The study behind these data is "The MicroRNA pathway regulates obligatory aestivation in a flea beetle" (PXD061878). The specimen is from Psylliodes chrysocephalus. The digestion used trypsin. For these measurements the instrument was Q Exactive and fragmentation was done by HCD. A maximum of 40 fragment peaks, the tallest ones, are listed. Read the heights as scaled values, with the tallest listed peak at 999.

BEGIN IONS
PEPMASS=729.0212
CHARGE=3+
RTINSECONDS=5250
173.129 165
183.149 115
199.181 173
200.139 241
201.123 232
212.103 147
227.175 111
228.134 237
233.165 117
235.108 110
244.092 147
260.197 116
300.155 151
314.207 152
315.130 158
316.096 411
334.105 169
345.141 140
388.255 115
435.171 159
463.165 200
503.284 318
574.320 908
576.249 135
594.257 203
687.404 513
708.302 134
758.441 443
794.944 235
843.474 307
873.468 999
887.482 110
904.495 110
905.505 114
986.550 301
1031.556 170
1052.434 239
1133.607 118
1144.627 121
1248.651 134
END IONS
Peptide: EGM[+15.9949]FLNTQDFLDAIADQLK
How sure: firm
Chemical formula: C96H149N23O33S
Calculated mass: 2184.0409 Da
Share of listed intensity explained: 70%
Bond coverage: 13 of 18
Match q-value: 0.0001
From protein: Isocitrate dehydrogenase [NADP] (PSYICH_LOCUS5210, A0A9P0CM69)
Position in protein: 420-438
Taxon: Psylliodes chrysocephalus
Stretches of unproven order: E1-M3, F4-L5, T7-Q8, L18-K19
Assignments: 260.197 [y2], 388.255 [y3], 503.284 [y4], 574.320 [y5], 687.404 [y6], 758.441 [y7], 873.468 [y8], 986.550 [y9], 1248.651 [y11], 334.105 [b3], 594.257 [b5], 708.302 [b6], 1052.434 [b9], 316.096 [b3-H2O], 463.165 [b4-H2O], 576.249 [b5-H2O], 200.139 [internal LN-CO], 228.134 [internal LN], 244.092 [internal QD], 300.155 [internal LDA], 315.130 [internal ADQ], 345.141 [internal TQD]